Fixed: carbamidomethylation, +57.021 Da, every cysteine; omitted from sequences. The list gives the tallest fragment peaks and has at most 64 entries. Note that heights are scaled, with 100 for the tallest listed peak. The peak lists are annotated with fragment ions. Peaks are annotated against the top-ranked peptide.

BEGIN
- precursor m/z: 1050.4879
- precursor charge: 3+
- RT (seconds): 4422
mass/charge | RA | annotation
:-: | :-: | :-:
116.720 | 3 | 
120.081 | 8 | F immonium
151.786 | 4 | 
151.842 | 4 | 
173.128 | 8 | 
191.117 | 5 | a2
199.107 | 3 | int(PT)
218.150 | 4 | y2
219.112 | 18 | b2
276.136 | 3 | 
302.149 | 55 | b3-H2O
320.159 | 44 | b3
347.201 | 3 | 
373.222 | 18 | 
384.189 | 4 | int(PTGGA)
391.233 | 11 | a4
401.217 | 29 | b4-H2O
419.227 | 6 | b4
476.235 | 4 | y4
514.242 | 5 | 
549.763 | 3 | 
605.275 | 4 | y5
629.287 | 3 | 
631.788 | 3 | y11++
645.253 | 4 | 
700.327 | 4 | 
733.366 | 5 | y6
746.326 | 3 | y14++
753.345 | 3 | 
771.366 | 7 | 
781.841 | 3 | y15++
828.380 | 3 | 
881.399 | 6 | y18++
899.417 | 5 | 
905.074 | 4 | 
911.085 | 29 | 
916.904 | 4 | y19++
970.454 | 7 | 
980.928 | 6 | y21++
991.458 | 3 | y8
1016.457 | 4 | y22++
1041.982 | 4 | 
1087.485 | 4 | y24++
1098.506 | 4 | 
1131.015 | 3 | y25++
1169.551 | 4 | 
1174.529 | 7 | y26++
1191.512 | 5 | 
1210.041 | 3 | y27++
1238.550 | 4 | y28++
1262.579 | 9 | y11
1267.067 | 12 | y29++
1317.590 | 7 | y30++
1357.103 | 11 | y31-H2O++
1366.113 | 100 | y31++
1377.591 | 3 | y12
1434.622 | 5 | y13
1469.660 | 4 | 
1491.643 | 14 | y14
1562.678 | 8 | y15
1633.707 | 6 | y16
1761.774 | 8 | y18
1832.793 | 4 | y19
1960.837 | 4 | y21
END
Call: FATVPTGGASSAAAGAAGAAAGGDAAEEEKEEEAK [99%]
Modifications: none | Mass error: -0.4 ppm | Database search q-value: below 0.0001 | Neutral mass: 3148.442 Da

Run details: The enzyme used for digestion was trypsin. Fragmentation method: HCD.